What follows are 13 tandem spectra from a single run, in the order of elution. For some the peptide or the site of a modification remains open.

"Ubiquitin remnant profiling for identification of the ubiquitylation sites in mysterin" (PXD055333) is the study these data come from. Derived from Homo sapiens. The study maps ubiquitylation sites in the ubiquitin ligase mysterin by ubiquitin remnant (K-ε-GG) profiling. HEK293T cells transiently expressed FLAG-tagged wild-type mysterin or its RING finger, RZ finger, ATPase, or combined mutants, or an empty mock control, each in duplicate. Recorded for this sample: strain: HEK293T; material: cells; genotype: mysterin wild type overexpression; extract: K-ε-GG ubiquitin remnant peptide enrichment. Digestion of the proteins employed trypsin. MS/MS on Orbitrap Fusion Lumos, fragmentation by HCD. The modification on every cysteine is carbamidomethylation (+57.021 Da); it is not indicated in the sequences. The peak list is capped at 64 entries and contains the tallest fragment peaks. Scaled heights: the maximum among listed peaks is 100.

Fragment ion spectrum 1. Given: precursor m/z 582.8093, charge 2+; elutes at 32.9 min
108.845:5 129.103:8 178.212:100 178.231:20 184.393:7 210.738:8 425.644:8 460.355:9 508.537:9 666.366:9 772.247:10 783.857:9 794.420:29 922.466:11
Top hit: K[GG]QQYSIQR
Estimated confidence: 90%
PTMs: a diglycine remnant of ubiquitin on K1 | Formula: C49H81N17O16 | Mass error: -0.6 ppm | Source protein: Ubiquitin-protein ligase E3C (UBE3C, Q15386) | Measured neutral mass: 1163.604 Da
Peak assignments: 666.366 is y5, 794.420 is y6, 922.466 is y7

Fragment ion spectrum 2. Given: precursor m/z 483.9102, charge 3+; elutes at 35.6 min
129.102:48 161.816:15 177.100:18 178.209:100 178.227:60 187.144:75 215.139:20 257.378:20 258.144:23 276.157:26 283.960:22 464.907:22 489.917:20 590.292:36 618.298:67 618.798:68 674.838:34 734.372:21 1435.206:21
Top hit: TIK[GG]DCKWQEK
Estimated confidence: 85%
PTMs: a diglycine remnant of ubiquitin on K3 | Formula: C62H100N18O20S | Mass error: +0.4 ppm | Source protein: Protein LSM12 (LSM12, Q3MHD2) | Measured neutral mass: 1448.709 Da
Peak assignments: 276.157 is y2, 590.292 is y4, 618.298 is y8(2+), 674.838 is y9(2+), 215.139 is b2, 129.102 is y1-H2O, 258.144 is y2-H2O, 187.144 is a2, 618.798 is y8(2+) M+1

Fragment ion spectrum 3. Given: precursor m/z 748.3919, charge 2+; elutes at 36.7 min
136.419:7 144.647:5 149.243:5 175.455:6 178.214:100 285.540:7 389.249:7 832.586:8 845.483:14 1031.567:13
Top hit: AQQHWGSGVGVK[GG]K
Estimated confidence: 80%
Alternatives: AQQHWGSGVGVKK[GG] 5%
Source protein: DNA polymerase delta subunit 2 (POLD2, P49005) | Measured neutral mass: 1494.769 Da
Peak assignments (top candidate): 389.249 is y2, 845.483 is y8, 1031.567 is y9

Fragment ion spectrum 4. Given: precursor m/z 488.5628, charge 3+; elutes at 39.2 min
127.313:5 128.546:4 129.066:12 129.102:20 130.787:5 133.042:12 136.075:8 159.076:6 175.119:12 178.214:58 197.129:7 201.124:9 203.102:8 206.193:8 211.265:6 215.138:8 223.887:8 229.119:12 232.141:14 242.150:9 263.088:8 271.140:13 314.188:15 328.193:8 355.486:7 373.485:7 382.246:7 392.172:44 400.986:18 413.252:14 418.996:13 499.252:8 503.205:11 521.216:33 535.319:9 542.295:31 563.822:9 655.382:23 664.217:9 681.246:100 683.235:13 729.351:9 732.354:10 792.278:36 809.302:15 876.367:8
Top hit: AK[GG]VELQCECGR
Estimated confidence: 99%
PTMs: a diglycine remnant of ubiquitin on K2 | Formula: C57H98N20O21S2 | Mass error: +0.6 ppm | Source protein: Transcriptional repressor NF-X1 (NFX1, Q12986) | Measured neutral mass: 1462.667 Da
Peak assignments: 175.119 is y1, 232.141 is y2, 392.172 is y3, 521.216 is y4, 681.246 is y5, 809.302 is y6, 413.252 is b3, 542.295 is b4, 655.382 is b5, 328.193 is b5(2+), 503.205 is y4-H2O, 664.217 is y5-NH3, 792.278 is y6-NH3, 201.124 is internal-VE-CO, 229.119 is internal-VE, 242.150 is internal-LQ, 133.042 is imm(C(cam))

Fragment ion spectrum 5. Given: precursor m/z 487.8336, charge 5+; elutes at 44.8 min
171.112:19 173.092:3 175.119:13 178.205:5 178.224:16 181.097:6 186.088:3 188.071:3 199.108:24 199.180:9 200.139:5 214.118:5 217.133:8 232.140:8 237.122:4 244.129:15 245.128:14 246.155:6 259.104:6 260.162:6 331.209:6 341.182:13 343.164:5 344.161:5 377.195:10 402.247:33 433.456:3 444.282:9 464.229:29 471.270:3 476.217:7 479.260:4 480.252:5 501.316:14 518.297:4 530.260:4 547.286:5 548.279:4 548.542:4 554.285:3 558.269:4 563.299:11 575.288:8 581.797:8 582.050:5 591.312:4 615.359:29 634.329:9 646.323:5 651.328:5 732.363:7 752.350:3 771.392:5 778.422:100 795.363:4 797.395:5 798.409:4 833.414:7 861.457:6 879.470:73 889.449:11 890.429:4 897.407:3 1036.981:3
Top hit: SGNLTEDDK[GG]HNNAKYAVSMAR
Estimated confidence: 60%
Alternatives: SGNLTEDDKHNNAK[GG]YAVSMAR 30%
Source protein: Plastin-3 (PLS3, P13797) | Measured neutral mass: 2434.132 Da
Peak assignments (top candidate): 175.119 is y1, 246.155 is y2, 377.195 is y3, 464.229 is y4, 563.299 is y5, 634.329 is y6, 797.395 is y7, 259.104 is b3

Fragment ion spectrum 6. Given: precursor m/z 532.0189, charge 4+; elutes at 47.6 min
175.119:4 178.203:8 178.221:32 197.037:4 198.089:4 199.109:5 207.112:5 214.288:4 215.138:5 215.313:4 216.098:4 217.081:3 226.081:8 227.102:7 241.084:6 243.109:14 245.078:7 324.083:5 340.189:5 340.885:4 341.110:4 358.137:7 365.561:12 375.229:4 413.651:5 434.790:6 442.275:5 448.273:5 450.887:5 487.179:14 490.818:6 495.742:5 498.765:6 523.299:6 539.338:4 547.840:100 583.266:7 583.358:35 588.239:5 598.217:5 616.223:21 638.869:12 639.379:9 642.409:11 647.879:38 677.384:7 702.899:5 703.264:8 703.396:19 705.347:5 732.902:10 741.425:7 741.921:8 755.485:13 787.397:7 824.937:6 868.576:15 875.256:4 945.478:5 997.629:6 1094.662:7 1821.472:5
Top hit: NQDEESQEAPELLK[GG]RPK
Estimated confidence: 98%
PTMs: a diglycine remnant of ubiquitin on K14 | Formula: C88H145N27O34 | Mass error: +0.8 ppm | Source protein: ATP-binding cassette sub-family F member 1 (ABCF1, Q8NE71) | Measured neutral mass: 2124.046 Da
Peak assignments: 642.409 is y4, 755.485 is y5, 868.576 is y6, 434.790 is y6(2+), 997.629 is y7, 1094.662 is y8, 547.840 is y8(2+), 365.561 is y8(3+), 583.358 is y9(2+), 647.879 is y10(2+), 243.109 is b2, 358.137 is b3, 487.179 is b4, 616.223 is b5, 703.264 is b6, 638.869 is y10-H2O(2+), 702.899 is y11-H2O(2+), 703.396 is y11-NH3(2+), 226.081 is b2-NH3, 341.110 is b3-NH3, 598.217 is b5-H2O, 198.089 is internal-SQ-H2O, 199.109 is internal-PE-CO, 216.098 is internal-SQ, 217.081 is internal-ES, 227.102 is internal-PE, 245.078 is internal-DE, 340.189 is internal-PEL

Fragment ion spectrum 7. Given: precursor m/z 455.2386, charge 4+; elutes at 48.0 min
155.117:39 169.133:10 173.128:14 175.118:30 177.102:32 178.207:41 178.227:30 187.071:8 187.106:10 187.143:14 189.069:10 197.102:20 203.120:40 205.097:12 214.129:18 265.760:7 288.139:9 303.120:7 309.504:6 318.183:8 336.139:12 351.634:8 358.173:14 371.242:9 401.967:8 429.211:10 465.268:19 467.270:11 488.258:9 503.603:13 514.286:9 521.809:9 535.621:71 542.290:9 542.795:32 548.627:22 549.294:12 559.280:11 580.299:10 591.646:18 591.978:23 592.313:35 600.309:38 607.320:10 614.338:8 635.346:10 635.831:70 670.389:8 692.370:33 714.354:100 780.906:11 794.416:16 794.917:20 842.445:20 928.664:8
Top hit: VMGFLADK[GG]KPEQGQR
Estimated confidence: 95%
Alternatives: VMGFLADKK[GG]PEQGQR 5%
PTMs: a diglycine remnant of ubiquitin on K8 | Formula: C78H128N24O24S | Mass error: -0.1 ppm | Source protein: Cleavage and polyadenylation specificity factor subunit 3 (CPSF3, Q9UKF6) | Measured neutral mass: 1816.925 Da
Peak assignments (top candidate): 175.118 is y1, 488.258 is y4, 714.354 is y6, 842.445 is y7, 542.795 is y8(2+), 600.309 is y9(2+), 635.831 is y10(2+), 692.370 is y11(2+), 794.416 is y13(2+), 288.139 is b3, 592.313 is b10-H2O(2+), 203.120 is a2, 318.183 is internal-GFL, 336.139 is internal-MGF, 429.211 is internal-ADK[GG], 542.290 is internal-LADK[GG], 794.917 is y13(2+) M+1

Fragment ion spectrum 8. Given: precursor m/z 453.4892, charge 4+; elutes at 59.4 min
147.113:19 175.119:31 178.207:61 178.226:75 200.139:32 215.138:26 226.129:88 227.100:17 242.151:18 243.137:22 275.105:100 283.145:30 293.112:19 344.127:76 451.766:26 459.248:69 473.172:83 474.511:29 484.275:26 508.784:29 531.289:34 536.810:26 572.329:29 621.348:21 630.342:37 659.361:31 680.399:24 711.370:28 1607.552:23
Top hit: IEFYELDK[GG]KENIR
Estimated confidence: 55%
Alternatives: IEFYELDKK[GG]ENIR 35%
Source protein: Phosphomannomutase 2 (PMM2, O15305) | Measured neutral mass: 1809.928 Da
Peak assignments (top candidate): 175.119 is y1, 531.289 is y4, 508.784 is y7(2+), 711.370 is y10(2+), 243.137 is b2, 215.138 is a2

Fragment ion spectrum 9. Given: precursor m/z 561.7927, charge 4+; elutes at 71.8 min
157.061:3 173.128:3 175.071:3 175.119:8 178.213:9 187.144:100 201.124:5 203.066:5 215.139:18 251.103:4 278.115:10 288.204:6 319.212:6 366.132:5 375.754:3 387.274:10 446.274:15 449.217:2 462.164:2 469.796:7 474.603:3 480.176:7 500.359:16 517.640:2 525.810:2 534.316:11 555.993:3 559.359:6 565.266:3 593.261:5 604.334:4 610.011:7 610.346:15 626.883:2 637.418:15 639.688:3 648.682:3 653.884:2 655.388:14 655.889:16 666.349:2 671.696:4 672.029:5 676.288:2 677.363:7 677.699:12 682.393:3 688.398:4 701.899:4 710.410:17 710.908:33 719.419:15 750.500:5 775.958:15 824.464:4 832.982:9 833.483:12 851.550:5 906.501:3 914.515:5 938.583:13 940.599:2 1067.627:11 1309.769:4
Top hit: VTCRPPK[GG]EVIDM[Oxidation]ELSALR
Estimated confidence: 90%
PTMs: a diglycine remnant of ubiquitin on K7 and oxidation on M12 | Formula: C94H162N28O31S2 | Mass error: +0.7 ppm | Source protein: E3 ubiquitin-protein ligase RNF213 (RNF213, Q63HN8) | Measured neutral mass: 2243.142 Da
Peak assignments: 175.119 is y1, 288.204 is y2, 446.274 is y4, 559.359 is y5, 688.398 is y6, 201.124 is b2, 173.128 is a2

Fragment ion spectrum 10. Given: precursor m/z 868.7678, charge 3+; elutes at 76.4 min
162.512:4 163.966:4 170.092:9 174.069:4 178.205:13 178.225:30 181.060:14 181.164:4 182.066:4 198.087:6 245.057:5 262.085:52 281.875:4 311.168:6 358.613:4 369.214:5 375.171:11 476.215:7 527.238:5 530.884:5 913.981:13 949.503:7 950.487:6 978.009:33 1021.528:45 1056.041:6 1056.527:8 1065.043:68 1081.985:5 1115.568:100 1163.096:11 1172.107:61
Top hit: NM[Oxidation]LTSSGASFTYVK[GG]EIEVWRR
Estimated confidence: 90%
PTMs: oxidation on M2 and a diglycine remnant of ubiquitin on K14 | Formula: C114H178N32O36S | Mass error: +0.5 ppm | Source protein: E3 ubiquitin-protein ligase RNF213 (RNF213, Q63HN8) | Measured neutral mass: 2603.282 Da
Peak assignments: 913.981 is y13(2+), 949.503 is y14(2+), 978.009 is y15(2+), 1021.528 is y16(2+), 1065.043 is y17(2+), 1115.568 is y18(2+), 1172.107 is y19(2+), 262.085 is b2, 375.171 is b3, 476.215 is b4, 1056.041 is y17-H2O(2+), 1056.527 is y17-NH3(2+), 1163.096 is y19-H2O(2+), 198.087 is b2-CH4SO, 245.057 is b2-NH3

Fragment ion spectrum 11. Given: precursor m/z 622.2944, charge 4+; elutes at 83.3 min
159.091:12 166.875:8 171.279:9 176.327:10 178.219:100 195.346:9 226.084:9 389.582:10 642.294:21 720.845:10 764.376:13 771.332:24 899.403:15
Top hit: AQHQLGEFK[GG]TWFQEYMNSK
Estimated confidence: 90%
PTMs: a diglycine remnant of ubiquitin on K9 | Formula: C112H160N30O33S | Mass error: +0.0 ppm | Source protein: Nuclear pore complex protein Nup93 (NUP93, Q8N1F7) | Measured neutral mass: 2485.148 Da
Peak assignments: 642.294 is y5, 771.332 is y6, 899.403 is y7, 764.376 is b7, 720.845 is b11(2+), 159.091 is imm(W)

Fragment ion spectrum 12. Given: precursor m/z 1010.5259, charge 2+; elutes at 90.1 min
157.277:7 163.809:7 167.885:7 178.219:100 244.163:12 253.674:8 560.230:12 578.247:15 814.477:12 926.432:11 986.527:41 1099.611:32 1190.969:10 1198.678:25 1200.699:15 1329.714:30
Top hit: IDFSDIMVLGDINTK[GG]PK
Estimated confidence: 90%
PTMs: a diglycine remnant of ubiquitin on K15 | Formula: C89H146N22O29S | Mass error: +1.3 ppm | Source protein: Solute carrier family 12 member 2 (SLC12A2, P55011) | Measured neutral mass: 2019.037 Da
Peak assignments: 244.163 is y2, 814.477 is y6, 986.527 is y8, 1099.611 is y9, 1198.678 is y10, 1329.714 is y11, 578.247 is b5, 560.230 is b5-H2O

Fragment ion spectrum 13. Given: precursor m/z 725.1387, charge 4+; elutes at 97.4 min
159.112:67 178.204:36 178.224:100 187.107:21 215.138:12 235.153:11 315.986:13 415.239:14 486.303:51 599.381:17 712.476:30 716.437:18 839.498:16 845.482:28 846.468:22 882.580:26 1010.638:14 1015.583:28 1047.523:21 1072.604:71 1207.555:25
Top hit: SVIGLMDIKPVDWEEIGGLEDVK[GG]LK
Estimated confidence: 55%
Measured neutral mass: 2896.526 Da
Peak assignments: 716.437 is y5, 845.482 is y6, 1015.583 is y8, 1072.604 is y9, 187.107 is b2, 159.112 is a2, 415.239 is internal-IGLM